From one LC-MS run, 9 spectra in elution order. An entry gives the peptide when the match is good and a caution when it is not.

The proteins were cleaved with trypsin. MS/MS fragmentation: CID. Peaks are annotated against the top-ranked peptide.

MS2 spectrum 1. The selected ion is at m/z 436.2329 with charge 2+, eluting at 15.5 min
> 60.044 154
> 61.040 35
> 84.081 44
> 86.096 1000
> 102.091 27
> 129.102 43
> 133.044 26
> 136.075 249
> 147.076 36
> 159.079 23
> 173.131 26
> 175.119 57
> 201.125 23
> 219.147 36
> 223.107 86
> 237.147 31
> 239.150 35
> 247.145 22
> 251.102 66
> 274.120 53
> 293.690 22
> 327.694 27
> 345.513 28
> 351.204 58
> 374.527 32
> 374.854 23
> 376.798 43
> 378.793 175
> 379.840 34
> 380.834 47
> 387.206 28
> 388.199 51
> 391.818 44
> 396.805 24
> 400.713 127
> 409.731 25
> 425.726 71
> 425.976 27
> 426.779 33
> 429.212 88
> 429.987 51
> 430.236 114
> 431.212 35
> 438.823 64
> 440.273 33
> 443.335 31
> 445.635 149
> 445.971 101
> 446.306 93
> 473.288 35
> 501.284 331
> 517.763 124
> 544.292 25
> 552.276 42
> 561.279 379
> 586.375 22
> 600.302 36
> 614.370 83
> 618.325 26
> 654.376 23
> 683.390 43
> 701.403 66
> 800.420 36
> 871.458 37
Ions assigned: 86.10 is imm L/I; 60.04 is imm S; 400.71 is y6++; 175.12 is y1; 84.08 is imm K-NH3; 871.46 is prec; 800.42 is y6; 600.30 is y4; 440.27 is y3; 133.04 is imm C(cam); 159.08 is b2
Match: ASLC(+57.02)HKR
Confidence: 50%
Measured neutral mass: 870.451 Da

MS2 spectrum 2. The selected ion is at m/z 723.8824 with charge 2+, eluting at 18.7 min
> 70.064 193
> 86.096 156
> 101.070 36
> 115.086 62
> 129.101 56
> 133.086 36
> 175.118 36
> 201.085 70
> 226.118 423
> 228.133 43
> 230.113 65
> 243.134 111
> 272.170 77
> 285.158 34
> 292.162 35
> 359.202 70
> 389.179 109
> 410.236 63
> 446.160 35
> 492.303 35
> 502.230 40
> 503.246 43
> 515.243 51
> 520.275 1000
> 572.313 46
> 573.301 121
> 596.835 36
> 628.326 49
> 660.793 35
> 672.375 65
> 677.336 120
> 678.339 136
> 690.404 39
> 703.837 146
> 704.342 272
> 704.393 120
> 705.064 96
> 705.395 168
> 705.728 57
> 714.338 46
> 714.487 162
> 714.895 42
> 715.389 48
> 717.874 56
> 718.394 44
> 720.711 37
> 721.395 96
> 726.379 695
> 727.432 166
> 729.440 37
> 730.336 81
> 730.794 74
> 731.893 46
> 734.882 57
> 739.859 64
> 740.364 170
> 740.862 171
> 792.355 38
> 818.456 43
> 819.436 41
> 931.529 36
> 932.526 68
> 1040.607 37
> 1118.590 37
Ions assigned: 70.06 is imm P; 86.10 is imm L/I; 573.30 is y5; 272.17 is y2; 359.20 is y3; 932.53 is y8; 672.38 is y6; 129.10 is a2; 515.24 is b6; 628.33 is b7; 228.13 is b3; 819.44 is y7; 1118.59 is y10; 175.12 is y1
Match: VGATGEIFVVN(+0.98)SPR
Confidence: 90%
Chemical formula: C64H103N17O21; Monoisotopic mass: 1445.7514 Da; Matched intensity: 16%; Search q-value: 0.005; Measured neutral mass: 1445.750 Da

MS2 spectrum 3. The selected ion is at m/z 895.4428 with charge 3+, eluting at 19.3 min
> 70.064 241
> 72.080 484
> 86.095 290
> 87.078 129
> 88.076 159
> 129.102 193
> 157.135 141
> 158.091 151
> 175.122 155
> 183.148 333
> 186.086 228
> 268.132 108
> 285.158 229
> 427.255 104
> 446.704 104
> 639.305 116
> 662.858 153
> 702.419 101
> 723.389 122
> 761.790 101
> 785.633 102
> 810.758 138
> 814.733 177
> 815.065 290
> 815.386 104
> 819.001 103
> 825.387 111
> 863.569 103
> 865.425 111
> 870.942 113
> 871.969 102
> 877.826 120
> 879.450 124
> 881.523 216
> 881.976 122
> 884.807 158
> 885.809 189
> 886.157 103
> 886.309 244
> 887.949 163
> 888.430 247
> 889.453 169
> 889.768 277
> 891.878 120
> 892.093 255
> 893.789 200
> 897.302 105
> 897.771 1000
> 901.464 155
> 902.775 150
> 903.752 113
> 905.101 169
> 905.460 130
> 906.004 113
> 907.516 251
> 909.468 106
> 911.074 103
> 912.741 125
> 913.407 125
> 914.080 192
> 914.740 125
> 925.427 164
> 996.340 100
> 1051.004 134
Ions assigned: 72.08 is imm V; 86.10 is imm L/I; 815.07 is y20+++ isotope; 889.77 is prec-NH3+++; 814.73 is y20+++; 889.45 is prec-H2O+++; 925.43 is y15++; 175.12 is y1; 158.09 is y1-NH3; 639.31 is y5
Match: IETLQHIVLNNQQDFHDDVSYR
Confidence: 40%
Measured neutral mass: 2683.307 Da

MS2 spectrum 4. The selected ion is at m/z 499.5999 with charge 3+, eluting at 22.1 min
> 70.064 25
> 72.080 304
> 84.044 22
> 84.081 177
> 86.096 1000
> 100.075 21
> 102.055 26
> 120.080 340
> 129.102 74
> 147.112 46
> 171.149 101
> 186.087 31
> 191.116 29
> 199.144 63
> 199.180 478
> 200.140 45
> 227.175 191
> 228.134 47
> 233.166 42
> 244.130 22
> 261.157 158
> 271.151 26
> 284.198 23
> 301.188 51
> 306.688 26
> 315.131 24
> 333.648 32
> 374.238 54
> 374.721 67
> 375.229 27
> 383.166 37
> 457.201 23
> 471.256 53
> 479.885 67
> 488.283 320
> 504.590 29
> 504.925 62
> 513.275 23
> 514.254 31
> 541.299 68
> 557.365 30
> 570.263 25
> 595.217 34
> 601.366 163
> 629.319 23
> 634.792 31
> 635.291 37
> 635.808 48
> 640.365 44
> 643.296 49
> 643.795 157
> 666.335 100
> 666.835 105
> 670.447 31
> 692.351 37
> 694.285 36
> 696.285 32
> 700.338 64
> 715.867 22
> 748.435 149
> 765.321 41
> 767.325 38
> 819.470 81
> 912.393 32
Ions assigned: 86.10 is imm L/I; 199.18 is a2; 120.08 is imm F; 488.28 is y4; 72.08 is imm V; 227.18 is b2; 84.08 is imm K-NH3; 601.37 is y5; 261.16 is y2; 748.44 is y6; 819.47 is y7; 129.10 is y1-H2O; 374.72 is y6++; 374.24 is y3; 471.26 is y4-NH3; 301.19 is y5++; 635.81 is y11++; 228.13 is internal IN; 147.11 is y1; 200.14 is internal IN-CO; 692.35 is y12++; 186.09 is internal GQ; 284.20 is b3; 84.04 is imm Q-NH3; 244.13 is y2-NH3
Match: ILGQEVAFININK + a potassium ion in place of a proton (+37.956 Da) (site open)
Confidence: 90%
Measured neutral mass: 1495.778 Da

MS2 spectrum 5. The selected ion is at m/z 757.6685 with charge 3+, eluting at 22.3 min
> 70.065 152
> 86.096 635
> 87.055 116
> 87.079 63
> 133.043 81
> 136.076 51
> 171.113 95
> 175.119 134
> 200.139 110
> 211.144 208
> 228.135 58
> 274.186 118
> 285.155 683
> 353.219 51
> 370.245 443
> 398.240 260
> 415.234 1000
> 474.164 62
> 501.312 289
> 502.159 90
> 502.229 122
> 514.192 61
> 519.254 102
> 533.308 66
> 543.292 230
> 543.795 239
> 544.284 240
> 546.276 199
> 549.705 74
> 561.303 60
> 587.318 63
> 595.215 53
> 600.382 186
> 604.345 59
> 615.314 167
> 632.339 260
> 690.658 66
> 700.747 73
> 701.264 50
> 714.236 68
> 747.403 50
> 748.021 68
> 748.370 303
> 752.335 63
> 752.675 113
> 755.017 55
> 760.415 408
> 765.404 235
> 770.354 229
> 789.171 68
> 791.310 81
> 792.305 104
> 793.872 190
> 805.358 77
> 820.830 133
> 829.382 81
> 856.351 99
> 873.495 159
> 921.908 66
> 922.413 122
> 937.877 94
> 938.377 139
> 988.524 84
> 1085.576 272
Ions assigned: 285.16 is b3; 86.10 is imm L/I; 370.25 is y3-NH3; 760.42 is y6; 501.31 is y4; 1085.58 is y9; 398.24 is b4; 632.34 is b6; 543.80 is y9++ isotope; 543.29 is y9++; 600.38 is y5; 615.31 is b6-NH3; 873.50 is y7; 70.07 is imm P; 175.12 is y1; 274.19 is y2; 87.06 is imm N; 200.14 is internal NI-CO; 171.11 is b2; 988.52 is y8; 133.04 is imm C(cam); 533.31 is a5; 561.30 is b5; 604.35 is a6; 228.14 is internal NI; 136.08 is imm Y
Match: IGNIYAPEDC(+57.02)PDLC(+57.02)VNIVR and an iron(III) ion in place of three protons (+52.911 Da), position not fixed by the fragments
Confidence: 90%
Measured neutral mass: 2269.984 Da

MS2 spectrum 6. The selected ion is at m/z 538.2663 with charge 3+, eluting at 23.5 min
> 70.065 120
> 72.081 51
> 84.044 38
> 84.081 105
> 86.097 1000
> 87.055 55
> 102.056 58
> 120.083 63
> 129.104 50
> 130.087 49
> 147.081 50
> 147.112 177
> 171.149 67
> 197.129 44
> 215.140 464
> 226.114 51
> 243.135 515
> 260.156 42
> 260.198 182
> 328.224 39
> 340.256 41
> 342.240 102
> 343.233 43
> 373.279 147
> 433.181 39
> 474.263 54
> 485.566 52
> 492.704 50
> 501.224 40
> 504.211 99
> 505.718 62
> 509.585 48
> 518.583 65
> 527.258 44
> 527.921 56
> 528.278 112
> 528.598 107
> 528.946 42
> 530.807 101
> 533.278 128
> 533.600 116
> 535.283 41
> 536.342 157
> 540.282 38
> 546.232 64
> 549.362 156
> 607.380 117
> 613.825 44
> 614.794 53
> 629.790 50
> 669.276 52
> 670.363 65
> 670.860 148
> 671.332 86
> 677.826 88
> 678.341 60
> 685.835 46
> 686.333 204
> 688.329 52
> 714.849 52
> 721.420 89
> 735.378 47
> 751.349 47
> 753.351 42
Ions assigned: nothing assigned
Match: no confident match
Measured neutral mass: 1611.777 Da

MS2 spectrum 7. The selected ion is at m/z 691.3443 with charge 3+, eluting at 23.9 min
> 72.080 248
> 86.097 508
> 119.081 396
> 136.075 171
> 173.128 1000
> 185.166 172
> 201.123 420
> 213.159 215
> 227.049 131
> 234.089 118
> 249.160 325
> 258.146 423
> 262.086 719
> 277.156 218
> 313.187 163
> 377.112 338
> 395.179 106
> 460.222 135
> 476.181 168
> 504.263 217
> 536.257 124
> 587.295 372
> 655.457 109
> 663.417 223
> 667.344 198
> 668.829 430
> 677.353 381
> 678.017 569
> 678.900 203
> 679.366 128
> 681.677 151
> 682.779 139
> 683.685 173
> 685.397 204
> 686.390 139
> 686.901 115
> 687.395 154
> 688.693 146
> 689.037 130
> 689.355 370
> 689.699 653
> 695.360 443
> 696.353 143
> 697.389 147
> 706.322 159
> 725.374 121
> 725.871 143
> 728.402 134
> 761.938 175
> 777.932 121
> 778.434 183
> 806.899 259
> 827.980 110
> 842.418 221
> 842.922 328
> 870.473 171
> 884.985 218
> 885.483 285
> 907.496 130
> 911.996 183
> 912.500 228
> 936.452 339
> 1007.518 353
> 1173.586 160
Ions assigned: 173.13 is a2; 86.10 is imm L/I; 668.83 is y11++; 258.15 is b3; 201.12 is b2; 587.30 is y10++; 936.45 is y16++; 842.92 is y14++ isotope; 806.90 is y13++; 72.08 is imm V; 842.42 is y14++; 136.08 is imm Y; 1173.59 is y10; 725.87 is y12++ isotope; 460.22 is b5; 725.37 is y12++
Match: SIGMAYIYPCPVDVMKER
Confidence: 85%
Chemical formula: C92H146N22O26S3; Monoisotopic mass: 2070.9941 Da; Matched intensity: 33%; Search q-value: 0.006; Measured neutral mass: 2071.011 Da

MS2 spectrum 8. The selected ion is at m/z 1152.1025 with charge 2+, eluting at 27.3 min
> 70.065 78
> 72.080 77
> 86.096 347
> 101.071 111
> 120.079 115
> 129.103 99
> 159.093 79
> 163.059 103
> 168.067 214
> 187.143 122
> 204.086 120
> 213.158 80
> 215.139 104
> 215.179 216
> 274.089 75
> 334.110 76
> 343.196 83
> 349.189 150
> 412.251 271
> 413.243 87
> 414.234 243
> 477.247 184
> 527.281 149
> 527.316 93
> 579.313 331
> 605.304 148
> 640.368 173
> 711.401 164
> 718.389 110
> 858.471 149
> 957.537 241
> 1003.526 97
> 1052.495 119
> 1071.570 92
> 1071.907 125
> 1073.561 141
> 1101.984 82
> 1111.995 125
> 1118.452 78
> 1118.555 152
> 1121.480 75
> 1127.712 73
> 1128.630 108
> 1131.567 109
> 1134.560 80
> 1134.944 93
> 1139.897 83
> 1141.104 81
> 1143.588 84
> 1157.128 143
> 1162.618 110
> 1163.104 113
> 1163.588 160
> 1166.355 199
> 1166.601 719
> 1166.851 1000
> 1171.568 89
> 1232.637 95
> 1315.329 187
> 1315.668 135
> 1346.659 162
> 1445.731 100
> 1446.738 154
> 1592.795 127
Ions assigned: 86.10 is imm L/I; 412.25 is internal GIIQ; 957.54 is b9; 477.25 is y4; 640.37 is b6; 711.40 is b7; 1346.66 is y12; 1446.74 is y13 isotope; 1118.56 is y10; 349.19 is y3; 527.28 is b5; 858.47 is b8; 605.30 is y5; 1592.80 is y14; 120.08 is imm F; 101.07 is imm Q; 718.39 is y6; 1445.73 is y13; 129.10 is y1-H2O; 1003.53 is y9; 1143.59 is prec-NH3++; 213.16 is b2; 72.08 is imm V
Match: VLGQEIAFVDIDN(+0.98)GIIQQAMK
Confidence: 95%
Chemical formula: C102H167N25O33S; Monoisotopic mass: 2302.1879 Da; Matched intensity: 35%; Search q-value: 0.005; Measured neutral mass: 2302.190 Da

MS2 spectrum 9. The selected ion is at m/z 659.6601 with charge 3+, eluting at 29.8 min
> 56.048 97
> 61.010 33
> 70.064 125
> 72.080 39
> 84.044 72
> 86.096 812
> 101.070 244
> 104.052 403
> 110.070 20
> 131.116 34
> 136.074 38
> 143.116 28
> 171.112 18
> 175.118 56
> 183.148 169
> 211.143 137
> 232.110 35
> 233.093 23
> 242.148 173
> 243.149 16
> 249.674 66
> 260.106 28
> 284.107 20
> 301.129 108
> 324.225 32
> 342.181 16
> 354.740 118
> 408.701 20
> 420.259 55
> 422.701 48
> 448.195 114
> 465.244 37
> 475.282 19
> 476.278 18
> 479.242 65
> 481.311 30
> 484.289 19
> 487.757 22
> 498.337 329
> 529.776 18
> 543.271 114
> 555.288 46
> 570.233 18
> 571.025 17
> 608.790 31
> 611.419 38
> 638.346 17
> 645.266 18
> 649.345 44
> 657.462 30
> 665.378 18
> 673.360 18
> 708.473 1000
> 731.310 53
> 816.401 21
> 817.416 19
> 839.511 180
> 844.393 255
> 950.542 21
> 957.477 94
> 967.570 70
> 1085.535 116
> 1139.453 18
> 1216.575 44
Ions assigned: nothing assigned
Match: no reliable match
Measured neutral mass: 1975.958 Da